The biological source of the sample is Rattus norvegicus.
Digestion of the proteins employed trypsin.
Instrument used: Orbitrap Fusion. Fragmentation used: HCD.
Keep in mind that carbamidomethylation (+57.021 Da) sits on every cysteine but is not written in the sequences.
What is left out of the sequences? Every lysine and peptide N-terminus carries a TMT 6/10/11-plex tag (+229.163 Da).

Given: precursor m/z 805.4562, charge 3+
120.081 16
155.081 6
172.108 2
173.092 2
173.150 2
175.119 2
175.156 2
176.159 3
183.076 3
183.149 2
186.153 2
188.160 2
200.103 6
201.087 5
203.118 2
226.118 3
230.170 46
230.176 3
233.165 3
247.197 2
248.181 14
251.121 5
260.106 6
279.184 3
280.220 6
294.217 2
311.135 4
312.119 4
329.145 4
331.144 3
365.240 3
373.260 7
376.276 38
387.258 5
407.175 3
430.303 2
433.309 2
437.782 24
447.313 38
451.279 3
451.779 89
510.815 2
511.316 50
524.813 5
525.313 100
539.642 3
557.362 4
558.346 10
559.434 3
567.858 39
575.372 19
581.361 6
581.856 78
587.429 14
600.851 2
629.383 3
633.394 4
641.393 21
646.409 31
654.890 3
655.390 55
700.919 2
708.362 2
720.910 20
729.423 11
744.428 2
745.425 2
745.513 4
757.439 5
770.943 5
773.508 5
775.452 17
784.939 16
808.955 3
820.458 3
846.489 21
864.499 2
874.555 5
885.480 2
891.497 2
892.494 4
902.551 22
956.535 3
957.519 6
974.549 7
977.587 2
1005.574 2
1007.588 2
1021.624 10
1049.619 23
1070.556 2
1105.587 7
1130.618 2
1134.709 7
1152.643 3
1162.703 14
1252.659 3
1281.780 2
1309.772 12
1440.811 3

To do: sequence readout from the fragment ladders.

The precursor is at m/z 805.4562, its charge is 3+, and its neutral mass is 2413.347 Da.

Stepping through the y ions from the C-terminus, beginning from water plus a proton (19.018):
y1 376.276: +357.258 = K(+229.16)
y2 447.313: +71.037 = A
y3 575.372: +128.059 = Q
y4 646.409: +71.037 = A
y5 775.452: +129.043 = E
y6 846.489: +71.037 = A
y7 974.549: +128.060 = Q
y8 1105.587: +131.038 = M
y9 1252.659: +147.072 = F
The whole peptide (MH+) lies 1161.70 above the last y ion, matching an open gap

b series, read from the N-terminus, beginning at a proton (1.007):
b1 587.429: +586.422 = K(+229.16) with the terminal +229.16
b2 773.508: +186.079 = W
b3 902.551: +129.043 = E
b4 1049.619: +147.068 = F
b5 1162.703: +113.084 = L/I
b6 1309.772: +147.069 = F
b7 1440.811: +131.039 = M

The spectrum is assigned to KWEFIFMQAEAQAK, calculated mass 2413.344 Da. The ladders do not distinguish L from I.

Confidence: near certain, 99%
Assigned peaks: 120.081 F immonium; 172.108 internal QA-28; 173.092 internal AE-28; 183.076 internal AE-18; 200.103 internal QA; 201.087 internal AE; 230.170 intact tag; 260.106 internal MQ; 294.217 b1^2; 311.135 internal QAE-18; 329.145 internal QAE; 331.144 internal MQA; 376.276 y1; 387.258 b2^2; 407.175 internal FMQ; 447.313 y2; 451.779 b3^2; 525.313 b4^2; 557.362 y3-18; 558.346 y3-17; 559.434 a1; 575.372 y3; 581.856 b5^2; 587.429 b1; 629.383 y4-17; 646.409 y4; 655.390 b6^2; 720.910 b7^2; 745.513 a2; 757.439 y5-18; 773.508 b2; 775.452 y5; 784.939 b8^2; 820.458 b9^2; 846.489 y6; 874.555 a3; 902.551 b3; 956.535 y7-18; 957.519 y7-17; 974.549 y7; 1021.624 a4; 1049.619 b4; 1105.587 y8; 1134.709 a5; 1162.703 b5; 1252.659 y9; 1281.780 a6; 1309.772 b6; 1440.811 b7